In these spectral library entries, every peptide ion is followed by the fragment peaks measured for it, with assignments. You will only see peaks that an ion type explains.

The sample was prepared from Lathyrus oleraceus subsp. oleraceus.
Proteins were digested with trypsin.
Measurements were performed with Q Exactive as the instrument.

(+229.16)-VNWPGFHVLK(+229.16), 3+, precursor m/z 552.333
110.072   100 (imm(H))
120.081   34 (imm(F))
159.092   17 (imm(W))
230.170   86 (intact tag)
301.244   7 (a1)
376.275   100 (y1)
443.282   43 (b2)
489.360   64 (y2)
588.428   30 (y3)
601.366   31 (a3)
629.360   42 (b3)
725.488   4 (y4)
783.434   44 (b5)
902.508   28 (a6)
930.504   19 (b6)
ID confidence: 99%

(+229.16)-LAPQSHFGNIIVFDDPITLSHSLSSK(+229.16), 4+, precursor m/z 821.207
110.072   58 (imm(H))
120.081   13 (imm(F))
172.072   4 (GN internal)
183.149   10 (PI-CO internal)
197.103   10 (SH-CO internal)
211.144   5 (PI internal)
225.098   13 (SH internal)
226.118   3 (PQ internal)
230.170   23 (intact tag)
285.156   7 (GNI internal)
294.181   10 (PIT-H2O internal)
312.192   8 (PIT internal)
315.259   6 (a1)
319.140   6 (FGN internal)
343.254   15 (b1)
376.275   10 (y1)
378.129   8 (FDD internal)
386.296   3 (a2)
414.291   37 (b2)
463.307   15 (y2)
550.340   29 (y3)
611.407   6 (a4)
639.401   28 (b4)
663.423   23 (y4)
698.439   8 (a5)
708.423   14 (b5-H2O)
726.434   45 (b5)
732.447   3 (y5-H2O)
750.455   43 (y5)
835.499   36 (a6)
845.481   17 (b6-H2O)
863.492   41 (b6)
869.502   6 (y6-H2O)
887.514   23 (y6)
956.536   5 (y7-H2O)
974.545   25 (y7)
982.563   12 (a7)
1010.560   19 (b7)
1067.581   23 (b8)
1087.630   7 (y8)
1153.630   19 (a9)
1170.666   3 (y9-H2O)
1181.631   100 (b9)
1188.679   13 (y9)
1266.718   29 (a10)
1276.689   5 (b10-H2O)
1294.706   66 (b10)
1379.796   7 (a11)
1398.816   13 (y11)
1407.793   29 (b11)
1506.862   15 (b12)
1883.984   14 (b15)
ID confidence: 99%

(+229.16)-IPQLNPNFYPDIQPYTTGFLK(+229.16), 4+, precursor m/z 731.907
120.081   32 (imm(F))
136.076   36 (imm(Y))
185.092   15 (PD-CO internal)
212.103   51 (NP internal)
213.087   62 (PD internal)
226.119   20 (PQ internal)
230.170   62 (intact tag)
233.128   36 (YP-CO internal)
261.123   16 (YP internal)
315.259   28 (a1)
326.149   4 (NPN internal)
326.171   21 (PDI internal)
339.202   7 (PQL internal)
343.254   89 (b1)
344.160   14 (PYT-H2O internal)
359.171   28 (PNF internal)
362.171   8 (PYT internal)
376.151   10 (YPD internal)
376.275   76 (y1)
440.306   10 (b2)
453.246   17 (PQLN internal)
454.229   18 (PDIQ internal)
489.360   60 (y2)
522.236   6 (PNFY internal)
540.370   9 (a3)
568.366   67 (b3)
636.428   25 (y3)
653.455   11 (a4)
681.450   38 (b4)
693.450   45 (y4)
767.496   9 (a5)
794.496   21 (y5)
795.493   100 (b5)
892.547   10 (b6)
895.546   24 (y6)
989.562   11 (b7-NH3)
1006.587   8 (b7)
1058.609   5 (y7)
1136.634   8 (b8-NH3)
1153.656   34 (b8)
1155.661   26 (y8)
ID confidence: 99%

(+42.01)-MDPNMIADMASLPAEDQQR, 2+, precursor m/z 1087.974
158.092   6 (y1-NH3)
174.058   4 (b1)
175.119   17 (y1)
184.108   11 (PN-CO internal)
201.087   2 (AE internal)
212.103   100 (PN internal)
213.087   4 (DP internal)
244.093   3 (DQ internal)
286.151   6 (y2-NH3)
289.085   4 (b2)
298.139   7 (PAE internal)
303.177   5 (y2)
327.130   28 (DPN internal)
343.143   23 (PNM internal)
386.136   7 (b3)
413.167   10 (PAED internal)
413.226   4 (y3-H2O)
414.209   4 (y3-NH3)
431.236   35 (y3)
456.228   5 (PNMI internal)
458.171   7 (DPNM internal)
482.171   3 (b4-H2O)
500.181   58 (b4)
541.225   4 (PAEDQ internal)
546.264   13 (y4)
631.221   27 (b5)
642.291   6 (PNMIAD internal)
826.373   9 (y7-NH3)
843.395   69 (y7)
956.478   8 (y8)
1043.516   12 (y9)
1114.551   6 (y10)
1245.588   11 (y11)
1360.619   6 (y12)
1431.660   10 (y13)
1544.747   4 (y14)
ID confidence: 90%